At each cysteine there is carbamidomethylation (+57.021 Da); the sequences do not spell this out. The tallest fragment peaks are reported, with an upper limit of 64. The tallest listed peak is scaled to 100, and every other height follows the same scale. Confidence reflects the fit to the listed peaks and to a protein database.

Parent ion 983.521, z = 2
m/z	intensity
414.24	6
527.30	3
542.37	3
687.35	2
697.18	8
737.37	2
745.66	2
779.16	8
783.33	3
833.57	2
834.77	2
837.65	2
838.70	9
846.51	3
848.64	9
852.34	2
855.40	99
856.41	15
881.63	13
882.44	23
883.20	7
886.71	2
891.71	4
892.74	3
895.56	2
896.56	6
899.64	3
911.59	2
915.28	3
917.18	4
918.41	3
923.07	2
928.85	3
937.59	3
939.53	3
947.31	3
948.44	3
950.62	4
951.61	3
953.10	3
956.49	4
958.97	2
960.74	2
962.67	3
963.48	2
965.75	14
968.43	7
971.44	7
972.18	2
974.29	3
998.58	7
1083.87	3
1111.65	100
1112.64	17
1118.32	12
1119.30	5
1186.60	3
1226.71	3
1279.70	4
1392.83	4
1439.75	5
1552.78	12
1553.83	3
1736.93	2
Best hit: SSPAVITDKVIPACLPSPN
Estimated confidence: 0.99
Molecular formula: C86H144N22O28S | Calculated mass: 1965.0241 Da | Bonds covered: 7 of 18 | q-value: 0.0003 | From protein: Plasminogen (PLG, P00747) | Protein's organism: Homo sapiens | Precursor neutral mass: 1965.027 Da | Termini: one end was not made by the enzyme | Order not shown by the fragments: P3-V10, P12-A13, P16-S17, P18-N19
Fragment assignments: 1111.65 = b11 | 855.40 = y8 | 882.44 = b9-NH3 | 1112.64 = b11 M+1 | 856.41 = y8 M+1 | 1552.78 = b15 | 998.58 = b10 | 968.43 = y9 | 896.56 = y17++ | 1439.75 = b14 | 1279.70 = b13 | 1553.83 = b15 M+1 | 1736.93 = b17 | 687.35 = y6

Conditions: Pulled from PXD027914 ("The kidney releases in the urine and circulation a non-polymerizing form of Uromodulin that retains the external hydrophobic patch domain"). Organism of origin: Homo sapiens. Conditions of this sample: method: Orbitrap Fusion Lumos, chymotrypsin digest, CID. Protein digestion was performed with chymotrypsin. Precursors were fragmented using CID. Expect fragment mass errors of up to 0.5 m/z.